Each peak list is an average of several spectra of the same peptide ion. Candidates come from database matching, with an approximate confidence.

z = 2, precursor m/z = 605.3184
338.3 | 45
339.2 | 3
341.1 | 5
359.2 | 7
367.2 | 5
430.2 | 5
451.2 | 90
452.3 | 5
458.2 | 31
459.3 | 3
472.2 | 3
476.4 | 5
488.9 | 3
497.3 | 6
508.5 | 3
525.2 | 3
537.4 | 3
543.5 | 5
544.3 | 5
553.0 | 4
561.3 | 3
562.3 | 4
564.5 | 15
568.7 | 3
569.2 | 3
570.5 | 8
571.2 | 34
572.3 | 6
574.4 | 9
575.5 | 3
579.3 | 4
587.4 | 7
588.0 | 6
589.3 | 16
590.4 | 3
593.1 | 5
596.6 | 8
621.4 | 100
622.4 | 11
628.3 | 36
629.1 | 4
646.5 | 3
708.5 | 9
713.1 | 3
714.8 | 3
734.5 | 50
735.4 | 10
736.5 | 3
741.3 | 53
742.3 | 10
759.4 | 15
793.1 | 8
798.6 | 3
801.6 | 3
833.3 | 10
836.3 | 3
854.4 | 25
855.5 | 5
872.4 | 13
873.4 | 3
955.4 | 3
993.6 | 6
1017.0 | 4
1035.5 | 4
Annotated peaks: 338.3: y(2), 451.2: y(3), 564.5: y(4), 621.4: y(5), 734.5: y(6), 833.3: y(7), 993.6: y(8), 476.4: b(4), 589.3: b(5), 646.5: b(6), 759.4: b(7), 872.4: b(8), 1035.5: b(9), 359.2: b(3)-H2O, 458.2: b(4)-H2O, 571.2: b(5)-H2O, 628.3: b(6)-H2O, 741.3: b(7)-H2O, 854.4: b(8)-H2O, 452.3: y(3) iso1, 459.3: b(4)-H2O iso1, 572.3: b(5)-H2O iso1, 590.4: b(5) iso1, 622.4: y(5) iso1, 735.4: y(6) iso1, 742.3: b(7)-H2O iso1, 855.5: b(8)-H2O iso1, 873.4: b(8) iso1
Rank 1: ESC(+57.02)VLGLIYR, very strong
Intensity explained: 79%; Bonds covered: 8 of 9; Source protein: Uncharacterized protein C23D3.16 (SPAC23D3.16, C6Y4A8); Protein positions: 70-79; Organism: Schizosaccharomyces pombe; Order not fixed by the main ion series: E1-S2

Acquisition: This one is from Schizosaccharomyces pombe. The method of fragmentation was CID. Fragment m/z values are accurate only to about 0.5.